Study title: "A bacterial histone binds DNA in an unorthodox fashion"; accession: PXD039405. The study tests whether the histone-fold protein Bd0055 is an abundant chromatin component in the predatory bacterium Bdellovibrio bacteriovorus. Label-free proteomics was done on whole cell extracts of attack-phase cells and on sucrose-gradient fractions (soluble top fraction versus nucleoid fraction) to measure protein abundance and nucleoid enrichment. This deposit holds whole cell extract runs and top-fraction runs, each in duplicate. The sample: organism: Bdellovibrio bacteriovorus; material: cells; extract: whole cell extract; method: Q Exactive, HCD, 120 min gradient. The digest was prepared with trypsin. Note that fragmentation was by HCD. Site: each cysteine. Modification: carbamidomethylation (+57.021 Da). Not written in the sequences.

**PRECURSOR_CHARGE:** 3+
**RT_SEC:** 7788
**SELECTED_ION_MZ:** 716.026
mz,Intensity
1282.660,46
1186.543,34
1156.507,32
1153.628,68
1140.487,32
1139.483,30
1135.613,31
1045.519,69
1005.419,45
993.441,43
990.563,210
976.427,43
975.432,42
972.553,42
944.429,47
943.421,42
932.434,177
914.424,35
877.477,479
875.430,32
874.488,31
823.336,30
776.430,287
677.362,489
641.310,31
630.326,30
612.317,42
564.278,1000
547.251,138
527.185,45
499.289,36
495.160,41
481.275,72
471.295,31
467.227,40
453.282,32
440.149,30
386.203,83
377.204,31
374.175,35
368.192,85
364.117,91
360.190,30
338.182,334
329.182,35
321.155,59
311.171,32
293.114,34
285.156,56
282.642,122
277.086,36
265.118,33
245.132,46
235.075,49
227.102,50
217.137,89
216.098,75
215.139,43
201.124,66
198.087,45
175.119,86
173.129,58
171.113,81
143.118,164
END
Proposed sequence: GINTLMSM(ox)EYLTVIPEYR (very likely)
Mods: oxidation on M8; Molecular formula: C95H152N22O30S2; Calculated monoisotopic mass: 2145.0486 Da; Explained intensity: 87%; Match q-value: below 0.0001; Protein: Uncharacterized protein (B9G79_06935, A0A1Z3ND89); Residues: 66-83; Measured neutral mass: 2145.056 Da
Ions assigned: 564.278 [y4], 677.362 [y5], 877.477 [y7], 338.182 [y2], 776.430 [y6], 990.563 [y8], 143.118 [a2], 547.251 [y4-NH3], 282.642 [y4²⁺], 364.117 [internal SM(ox)E], 217.137 [internal LM-CO], 175.119 [y1], 368.192 [b4-H2O], 386.203 [b4], 171.113 [b2], 216.098 [internal NT], 481.275 [b5-H2O], 1153.628 [y9], 201.124 [internal TV], 321.155 [y2-NH3], 173.129 [internal TV-CO], 285.156 [b3], 227.102 [internal PE], 235.075 [internal SM(ox)], 1282.660 [y10], 245.132 [internal LM], 198.087 [internal NT-H2O], 215.139 [internal TL], 993.441 [b9], 976.427 [b9-H2O+i], 612.317 [b6-H2O], 975.432 [b9-H2O], 972.553 [y8-H2O], 495.160 [internal MSM(ox)E], 467.227 [y3], 499.289 [b5], 277.086 [internal M(ox)E], 329.182 [internal INT], 293.114 [internal EY], 265.118 [internal EY-CO], 1156.507 [b10], 311.171 [internal INT-H2O], 1140.487 [b10-NH3+i], 1135.613 [y9-H2O], 471.295 [a5], 630.326 [b6], 1139.483 [b10-NH3], 440.149 [internal M(ox)EY]